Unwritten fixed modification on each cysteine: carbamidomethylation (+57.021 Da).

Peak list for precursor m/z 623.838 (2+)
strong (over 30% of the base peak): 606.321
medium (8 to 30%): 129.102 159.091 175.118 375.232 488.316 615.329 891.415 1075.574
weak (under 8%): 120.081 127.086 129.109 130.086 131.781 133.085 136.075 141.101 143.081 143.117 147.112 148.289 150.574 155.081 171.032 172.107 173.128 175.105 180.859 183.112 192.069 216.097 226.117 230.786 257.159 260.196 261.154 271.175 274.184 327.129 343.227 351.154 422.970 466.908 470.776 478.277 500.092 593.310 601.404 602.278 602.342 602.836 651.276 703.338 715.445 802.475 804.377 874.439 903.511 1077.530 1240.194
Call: [Carbamyl]-KGDTSNIITVR
Posterior probability: 99%
Modifications: carbamylation on the N-terminus | Formula: C51H91N17O19 | Calculated mass: 1245.6677 Da | Explained intensity: 27% | Source protein: Threonine--tRNA ligase 2, cytoplasmic (TARS3, A2RTX5) | Residues: 155-165 | Taxon: Homo sapiens | Precursor neutral mass: 1245.661 Da
Peaks accounted for:
172.107	b(1)
175.118	y(1)
257.159	y(2)-17
274.184	y(2)
327.129	b(3)-17
375.232	y(3)
488.316	y(4)
601.404	y(5)
615.329	p-17^2
715.445	y(6)
802.475	y(7)
903.511	y(8)
1075.574	y(10)

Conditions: Sample source (organism): Homo sapiens. Sample conditions: run type: fraction series; strain: HEK293; material: cells; dose: 1 mg peptide; fraction: 04. The proteins were cleaved with trypsin. Precursor fragmentation: HCD.